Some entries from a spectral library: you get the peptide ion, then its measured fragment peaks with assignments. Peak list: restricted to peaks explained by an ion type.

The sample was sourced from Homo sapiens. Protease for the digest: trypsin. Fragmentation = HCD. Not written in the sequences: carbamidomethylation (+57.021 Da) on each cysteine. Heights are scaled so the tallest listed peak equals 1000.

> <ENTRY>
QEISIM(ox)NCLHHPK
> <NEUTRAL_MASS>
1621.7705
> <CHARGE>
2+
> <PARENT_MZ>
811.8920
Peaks
244.165 / 1000 y(2)
258.108 / 852 b(2)
230.113 / 436 a(2)
1188.597 / 365 y(10)-CH4SO
371.192 / 347 b(3)
240.097 / 339 b(2)-H2O
381.223 / 309 y(3)
988.474 / 285 y(8)-CH4SO
1252.592 / 261 y(10)
441.197 / 256 b(4)-NH3
275.124 / 253 int HH
312.155 / 234 int EIS-H2O
518.282 / 233 y(4)
440.214 / 202 b(4)-H2O
241.082 / 192 b(2)-NH3
110.071 / 180 H immonium
626.801 / 176 y(10)²⁺
353.181 / 167 b(3)-H2O
330.165 / 150 int EIS
201.123 / 146 int IS
631.366 / 139 y(5)
905.439 / 135 y(7)
354.166 / 131 b(3)-NH3
1053.477 / 125 y(8) isotope
1052.475 / 124 y(8)
226.155 / 123 y(2)-H2O
173.128 / 121 int IS-CO
1365.676 / 117 y(11)
1101.562 / 101 y(9)-CH4SO
548.237 / 97 int CLHH
525.223 / 91 int NCLH
147.113 / 90 y(1)
791.396 / 89 y(6)
802.888 / 85 p-H2O²⁺
129.102 / 81 y(1)-H2O
612.776 / 80 b(10)-H2O²⁺
363.213 / 70 y(3)-H2O
388.209 / 59 int LHH
Conf.: 0.99